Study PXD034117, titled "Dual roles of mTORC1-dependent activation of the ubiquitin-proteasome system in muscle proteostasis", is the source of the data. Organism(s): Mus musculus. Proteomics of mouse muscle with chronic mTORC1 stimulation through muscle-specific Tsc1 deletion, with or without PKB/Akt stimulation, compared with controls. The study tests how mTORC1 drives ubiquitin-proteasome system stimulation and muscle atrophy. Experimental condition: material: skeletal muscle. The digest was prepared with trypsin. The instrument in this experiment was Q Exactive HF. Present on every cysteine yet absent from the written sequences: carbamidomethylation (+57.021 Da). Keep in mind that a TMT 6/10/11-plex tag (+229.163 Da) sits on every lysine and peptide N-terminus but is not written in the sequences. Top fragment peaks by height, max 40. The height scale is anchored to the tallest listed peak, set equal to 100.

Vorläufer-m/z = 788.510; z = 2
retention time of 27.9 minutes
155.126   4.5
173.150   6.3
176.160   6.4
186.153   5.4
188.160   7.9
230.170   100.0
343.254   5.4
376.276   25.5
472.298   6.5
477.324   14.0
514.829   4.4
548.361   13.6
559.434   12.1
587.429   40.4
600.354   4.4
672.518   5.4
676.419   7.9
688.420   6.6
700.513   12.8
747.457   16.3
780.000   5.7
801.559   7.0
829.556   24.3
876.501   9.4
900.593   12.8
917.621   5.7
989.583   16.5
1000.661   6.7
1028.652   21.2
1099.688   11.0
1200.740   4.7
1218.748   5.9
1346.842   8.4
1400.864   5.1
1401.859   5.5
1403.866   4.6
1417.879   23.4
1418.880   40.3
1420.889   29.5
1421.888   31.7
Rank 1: KLEAQATK
Match confidence: secure, 99%
Modifications: only the fixed ones; Calculated mass: 1574.9964 Da; Taxon: Mus musculus; Measured neutral mass: 1575.005 Da
Fragment ions: intact tag 230.17 | y1 376.28 | y2 477.32 | b5++ 514.83 | y3 548.36 | a1 559.43 | b1 587.43 | a2 672.52 | y4 676.42 | b2 700.51 | y5 747.46 | p-NH3++ 780.00 | a3 801.56 | b3 829.56 | y6 876.50 | b4 900.59 | y7 989.58 | a5 1000.66 | b5 1028.65 | b6 1099.69 | b7 1200.74